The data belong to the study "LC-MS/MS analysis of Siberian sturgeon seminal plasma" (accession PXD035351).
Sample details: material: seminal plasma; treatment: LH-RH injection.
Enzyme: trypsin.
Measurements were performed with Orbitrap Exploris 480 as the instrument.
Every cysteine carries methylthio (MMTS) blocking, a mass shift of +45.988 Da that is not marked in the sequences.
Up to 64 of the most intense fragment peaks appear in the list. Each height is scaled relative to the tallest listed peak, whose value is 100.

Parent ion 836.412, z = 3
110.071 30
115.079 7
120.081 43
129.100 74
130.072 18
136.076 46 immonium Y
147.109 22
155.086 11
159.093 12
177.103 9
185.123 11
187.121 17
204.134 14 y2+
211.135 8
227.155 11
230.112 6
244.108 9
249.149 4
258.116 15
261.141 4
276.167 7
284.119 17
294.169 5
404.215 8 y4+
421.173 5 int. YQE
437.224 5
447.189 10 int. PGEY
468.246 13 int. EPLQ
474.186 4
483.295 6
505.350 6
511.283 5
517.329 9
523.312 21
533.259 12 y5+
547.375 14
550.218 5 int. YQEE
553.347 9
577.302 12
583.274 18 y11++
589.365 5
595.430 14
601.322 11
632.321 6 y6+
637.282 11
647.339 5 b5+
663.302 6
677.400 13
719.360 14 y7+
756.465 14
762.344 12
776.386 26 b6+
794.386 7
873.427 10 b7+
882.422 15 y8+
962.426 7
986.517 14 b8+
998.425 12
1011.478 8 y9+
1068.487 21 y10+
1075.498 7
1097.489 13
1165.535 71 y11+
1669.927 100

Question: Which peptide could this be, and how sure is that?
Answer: LLYQEEPLQEVPGEYSVEAEGK - 0.99